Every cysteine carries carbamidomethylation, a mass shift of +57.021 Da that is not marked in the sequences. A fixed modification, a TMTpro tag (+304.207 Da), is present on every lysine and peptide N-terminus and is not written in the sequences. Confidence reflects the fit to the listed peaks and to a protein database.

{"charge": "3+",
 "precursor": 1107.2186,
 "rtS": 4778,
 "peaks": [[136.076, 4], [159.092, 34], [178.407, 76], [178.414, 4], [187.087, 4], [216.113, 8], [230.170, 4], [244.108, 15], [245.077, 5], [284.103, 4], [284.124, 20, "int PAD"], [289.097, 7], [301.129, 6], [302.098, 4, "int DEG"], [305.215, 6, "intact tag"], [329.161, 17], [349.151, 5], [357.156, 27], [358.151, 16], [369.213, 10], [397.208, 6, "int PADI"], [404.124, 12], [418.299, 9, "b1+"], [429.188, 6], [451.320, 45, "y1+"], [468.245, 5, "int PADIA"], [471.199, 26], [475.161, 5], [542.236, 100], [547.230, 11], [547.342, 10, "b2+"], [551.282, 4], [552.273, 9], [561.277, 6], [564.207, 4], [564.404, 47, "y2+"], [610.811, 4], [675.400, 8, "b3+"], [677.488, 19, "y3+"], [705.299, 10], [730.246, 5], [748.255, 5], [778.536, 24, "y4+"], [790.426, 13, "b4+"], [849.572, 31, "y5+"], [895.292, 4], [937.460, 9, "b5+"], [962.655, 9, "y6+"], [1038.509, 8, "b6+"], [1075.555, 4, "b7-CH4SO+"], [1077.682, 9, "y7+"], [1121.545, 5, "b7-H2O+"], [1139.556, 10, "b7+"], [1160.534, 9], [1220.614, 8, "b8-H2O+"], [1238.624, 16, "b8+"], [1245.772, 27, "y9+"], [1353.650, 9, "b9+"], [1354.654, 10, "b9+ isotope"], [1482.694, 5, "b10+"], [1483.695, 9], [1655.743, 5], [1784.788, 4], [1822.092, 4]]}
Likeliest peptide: LEQDM(+15.99)TTVDEGDEGSM(+15.99)PADIATLLK
ID confidence: almost certain
Monoisotopic mass: 3318.6344 Da
Precursor error: -0.1 ppm
Bond coverage: 18 of 24
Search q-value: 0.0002
Protein: SWI/SNF-related matrix-associated actin-dependent regulator of chromatin subfamily A containing DEAD/H box 1 (SMARCAD1, Q9H4L7)
Taxon: Homo sapiens
Neutral mass: 3318.634 Da
Order not fixed by the main ion series: G11-M16, P17-A18

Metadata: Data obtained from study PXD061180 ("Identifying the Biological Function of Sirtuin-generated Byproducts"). organism=Homo sapiens. The sample: strain: HCT116; material: cell lysate; extract: soluble fraction after 48-58 °C heat gradient; multiplexed treatments: water control, O-acetyl-ADP-ribose, ADP-ribose, nicotinamide, NAD, AMP (1 mM each). Protease for the digest: trypsin. Fragmentation by HCD; spectra measured on Orbitrap Fusion Lumos.